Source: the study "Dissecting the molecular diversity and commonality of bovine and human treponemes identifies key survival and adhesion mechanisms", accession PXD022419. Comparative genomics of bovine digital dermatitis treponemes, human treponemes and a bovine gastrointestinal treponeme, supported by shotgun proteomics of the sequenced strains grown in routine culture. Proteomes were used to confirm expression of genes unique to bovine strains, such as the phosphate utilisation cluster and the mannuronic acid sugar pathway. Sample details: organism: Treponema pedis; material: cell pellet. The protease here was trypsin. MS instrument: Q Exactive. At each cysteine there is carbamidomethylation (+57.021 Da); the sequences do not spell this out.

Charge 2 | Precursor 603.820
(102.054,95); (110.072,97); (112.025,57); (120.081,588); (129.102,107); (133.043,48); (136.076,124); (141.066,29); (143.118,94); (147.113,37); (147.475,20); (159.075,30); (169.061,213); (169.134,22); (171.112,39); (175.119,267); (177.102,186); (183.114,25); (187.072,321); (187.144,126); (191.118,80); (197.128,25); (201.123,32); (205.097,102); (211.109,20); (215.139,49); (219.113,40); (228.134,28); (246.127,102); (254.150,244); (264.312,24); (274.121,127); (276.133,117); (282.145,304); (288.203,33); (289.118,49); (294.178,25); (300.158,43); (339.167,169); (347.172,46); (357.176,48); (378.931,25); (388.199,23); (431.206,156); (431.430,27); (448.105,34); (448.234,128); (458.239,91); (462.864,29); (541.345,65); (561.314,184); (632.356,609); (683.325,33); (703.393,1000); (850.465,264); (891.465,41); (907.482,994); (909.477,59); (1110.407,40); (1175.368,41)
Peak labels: 175.119: y1+; 288.203: y2+; 448.234: y3+; 561.314: y4+; 632.356: y5+; 703.393: y6+; 850.465: y7+; 907.482: y8+; 187.072: b2+; 300.158: b3+; 357.176: b4+; 431.206: y3-NH3+; 169.061: b2-H2O+; 282.145: b3-H2O+; 339.167: b4-H2O+; 102.054: a1+; 159.075: a2+; 143.118: internal GI-CO; 171.112: internal GI; 177.102: internal GF-CO; 191.118: internal FA-CO; 205.097: internal GF; 219.113: internal FA; 228.134: internal GIG; 246.127: internal IC-CO; 274.121: internal IC; 276.133: internal GFA; 347.172: internal GFAA; 120.081: imm F; 133.043: imm C(cam)
First choice: EGIGFAAICIR
Confidence: near certain, 99%
Formula: C53H87N15O15S
Theoretical neutral mass: 1205.6227 Da
Intensity explained: 80%
Backbone bonds with an ion: 9 of 10
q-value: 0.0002
Protein: Proline--tRNA ligase (proS, S5ZW63)
Location: 278-288
Measured neutral mass: 1205.625 Da
Residues the ladder does not order: E1-G2